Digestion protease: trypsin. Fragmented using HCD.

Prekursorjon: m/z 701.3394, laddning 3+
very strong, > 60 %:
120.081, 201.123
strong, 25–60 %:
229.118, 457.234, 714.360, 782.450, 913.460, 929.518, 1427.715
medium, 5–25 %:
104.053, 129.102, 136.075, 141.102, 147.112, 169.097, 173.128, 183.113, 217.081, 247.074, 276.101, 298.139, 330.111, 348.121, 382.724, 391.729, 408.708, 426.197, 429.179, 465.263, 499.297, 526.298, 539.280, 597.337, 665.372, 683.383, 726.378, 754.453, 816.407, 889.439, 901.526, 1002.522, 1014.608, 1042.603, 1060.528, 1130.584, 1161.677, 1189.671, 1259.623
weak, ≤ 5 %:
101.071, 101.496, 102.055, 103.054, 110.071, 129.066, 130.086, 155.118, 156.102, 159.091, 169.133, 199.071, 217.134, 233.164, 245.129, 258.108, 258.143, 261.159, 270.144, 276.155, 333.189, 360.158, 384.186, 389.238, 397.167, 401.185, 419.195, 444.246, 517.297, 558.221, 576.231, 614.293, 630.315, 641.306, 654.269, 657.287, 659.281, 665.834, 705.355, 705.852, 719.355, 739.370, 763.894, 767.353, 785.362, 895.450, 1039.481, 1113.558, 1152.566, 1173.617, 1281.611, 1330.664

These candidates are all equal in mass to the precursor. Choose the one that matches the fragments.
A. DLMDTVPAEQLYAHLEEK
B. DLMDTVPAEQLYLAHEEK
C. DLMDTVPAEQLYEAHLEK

Candidate C.

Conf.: 99%
Peak labels:
201.123	a2
714.360	y12^2
229.118	b2
1427.715	y12
298.139	int PAE
889.439	y7
104.053	imm(M)
348.121	int MDT
330.111	int MDT-H2O
1002.522	y8
426.197	int PAEQ
136.075	imm(Y)
129.102	y1-H2O
147.112	y1
726.378	y6
597.337	y5
539.280	int PAEQL
1130.584	y9
1259.623	y10
526.298	y4
763.894	y13^2
130.086	y1-NH3
276.155	y2
389.238	y3
1330.664	y11
705.852	y12-NH3^2
110.071	imm(H)
360.158	b3
258.143	y2-H2O
558.221	b5-H2O
1113.558	y9-NH3
665.834	y11^2
705.355	y12-H2O^2
101.071	imm(Q)
102.055	imm(E)
630.315	y10^2
657.287	b6-H2O
576.231	b5